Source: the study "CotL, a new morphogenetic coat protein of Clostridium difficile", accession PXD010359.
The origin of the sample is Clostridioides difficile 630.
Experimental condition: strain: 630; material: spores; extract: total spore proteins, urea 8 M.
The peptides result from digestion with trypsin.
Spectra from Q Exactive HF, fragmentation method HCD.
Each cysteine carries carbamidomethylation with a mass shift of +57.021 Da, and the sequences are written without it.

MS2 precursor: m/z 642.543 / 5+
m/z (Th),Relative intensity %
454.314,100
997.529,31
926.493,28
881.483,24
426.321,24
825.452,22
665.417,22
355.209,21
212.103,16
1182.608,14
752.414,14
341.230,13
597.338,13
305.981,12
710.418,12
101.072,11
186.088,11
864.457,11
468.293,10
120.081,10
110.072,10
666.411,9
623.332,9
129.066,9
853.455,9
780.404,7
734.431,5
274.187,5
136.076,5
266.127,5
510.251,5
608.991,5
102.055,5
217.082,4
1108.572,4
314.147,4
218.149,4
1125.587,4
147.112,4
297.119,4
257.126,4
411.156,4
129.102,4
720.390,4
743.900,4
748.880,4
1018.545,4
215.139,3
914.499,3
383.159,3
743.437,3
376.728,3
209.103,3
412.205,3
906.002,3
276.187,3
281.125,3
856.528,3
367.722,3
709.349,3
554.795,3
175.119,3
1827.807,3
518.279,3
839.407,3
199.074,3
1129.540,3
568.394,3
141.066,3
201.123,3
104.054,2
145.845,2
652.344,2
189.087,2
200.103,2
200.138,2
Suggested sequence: RLALPNSEIMIHQPLGGAQGQATDIEIHAK
Estimated confidence: near certain
Lower-ranked matches: none in contention
Elemental formula: C139H230N42O43S; Calculated mass: 3207.6823 Da; Matched intensity: 80%; Cleavages seen: 19 of 29; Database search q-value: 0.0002; Protein's organism: Clostridioides difficile; Observed mass: 3207.679 Da; Stretches of unproven order: R1-A3, I9-M10, I11-Q13, P14-G17, A18-Q19, G20-Q21
Peak assignments: imm Q (101.072); imm E (102.055); imm M (104.054); imm H (110.072); GA internal (129.066); y1-H2O+ (129.102); y1+ (147.112); QG internal (186.088); SE-CO internal (189.087); SE-H2O internal (199.074); AQ internal (200.103); y2-H2O+ (200.138); y2-NH3+ (201.123); HA internal (209.103); PN internal (212.103); SE internal (217.082); y2+ (218.149); GAQ internal (257.126); HQ internal (266.127); b5++ (276.187); QGQ internal (314.147); b3+ (341.230); y3+ (355.209); b7-H2O++ (367.722); b7++ (376.728); a4+ (426.321); b4+ (454.314); y4+ (468.293); MIHQ internal (510.251); b10-NH3++ (554.795); y5+ (597.338); b6+ (665.417); y6+ (710.418); b7-H2O+ (734.431); b13-NH3++ (743.900); b13++ (752.414); y7+ (825.452); y17++ (853.455); b8-NH3+ (864.457); b8+ (881.483); b17-NH3++ (906.002); b17++ (914.499); y8+ (926.493); y9+ (997.529); b10-NH3+ (1108.572); b10+ (1125.587); y11+ (1182.608)